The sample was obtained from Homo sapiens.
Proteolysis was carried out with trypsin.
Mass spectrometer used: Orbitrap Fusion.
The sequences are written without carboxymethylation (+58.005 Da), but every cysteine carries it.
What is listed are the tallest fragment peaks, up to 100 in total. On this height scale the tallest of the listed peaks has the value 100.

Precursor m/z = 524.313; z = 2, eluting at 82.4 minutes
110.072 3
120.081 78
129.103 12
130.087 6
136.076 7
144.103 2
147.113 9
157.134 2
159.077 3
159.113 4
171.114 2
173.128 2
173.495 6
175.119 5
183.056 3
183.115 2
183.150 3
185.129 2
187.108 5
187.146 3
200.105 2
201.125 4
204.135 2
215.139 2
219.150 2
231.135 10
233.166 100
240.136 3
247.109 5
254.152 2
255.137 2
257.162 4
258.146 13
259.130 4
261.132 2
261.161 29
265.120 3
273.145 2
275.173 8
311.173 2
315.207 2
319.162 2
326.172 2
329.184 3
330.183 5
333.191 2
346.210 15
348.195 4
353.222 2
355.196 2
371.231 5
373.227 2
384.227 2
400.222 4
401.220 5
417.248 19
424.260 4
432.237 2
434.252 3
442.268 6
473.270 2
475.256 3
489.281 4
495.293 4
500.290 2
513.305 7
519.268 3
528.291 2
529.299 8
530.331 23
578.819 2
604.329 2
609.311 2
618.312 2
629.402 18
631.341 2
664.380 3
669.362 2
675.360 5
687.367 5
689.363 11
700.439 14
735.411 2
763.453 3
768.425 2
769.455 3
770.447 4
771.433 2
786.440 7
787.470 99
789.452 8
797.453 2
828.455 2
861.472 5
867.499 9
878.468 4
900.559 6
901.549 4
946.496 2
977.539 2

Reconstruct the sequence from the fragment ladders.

Precursor m/z = 524.313, charge = 2+, neutral mass = 1046.611 Da.

y ions read from the C-terminal end; the starting point is water plus a proton (19.018):
y1 147.113: +128.095 = K
y2 275.173: +128.060 = Q
y3 346.210: +71.037 = A
y4 417.248: +71.038 = A
y5 530.331: +113.083 = L/I
y6 629.402: +99.071 = V
y7 700.439: +71.037 = A
y8 787.470: +87.031 = S
y9 900.559: +113.089 = L/I
Step from the last y ion to MH+: 147.06 = F

b ladder (N-terminus first), start = proton (1.007):
b2 261.161: +260.154 = maybe F + L/I; order not shown
b3 348.195: +87.034 = S

With a calculated mass of 1046.612 Da, FLSAVLAAQK is the matched peptide. The masses do not tell L from I, so that choice is not read from the ladders.

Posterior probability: 0.99
Interpreted peaks:
| m/z | ion |
|---|---|
| 120.081 | Imm-F |
| 129.103 | y1-H2O |
| 130.087 | y1-NH3 |
| 147.113 | y1 |
| 157.134 | int LA-CO |
| 159.077 | int SA |
| 171.114 | int AV |
| 173.128 | int LS-CO |
| 183.115 | int LS-H2O |
| 185.129 | int LA |
| 200.105 | int AQ |
| 201.125 | int LS |
| 233.166 | a2 |
| 257.162 | y2-H2O |
| 258.146 | y2-NH3 |
| 261.161 | b2 |
| 275.173 | y2 |
| 315.207 | y6++ |
| 329.184 | y3-NH3 |
| 330.183 | b3-H2O |
| 346.210 | y3 |
| 348.195 | b3 |
| 371.231 | int LSAV |
| 384.227 | int LAAQ |
| 400.222 | y4-NH3 |
| 401.220 | b4-H2O |
| 417.248 | y4 |
| 442.268 | y9-NH3++ |
| 500.290 | b5-H2O |
| 513.305 | y5-NH3 |
| 530.331 | y5 |
| 629.402 | y6 |
| 700.439 | y7 |
| 769.455 | y8-H2O |
| 770.447 | y8-NH3 |
| 787.470 | y8 |
| 900.559 | y9 |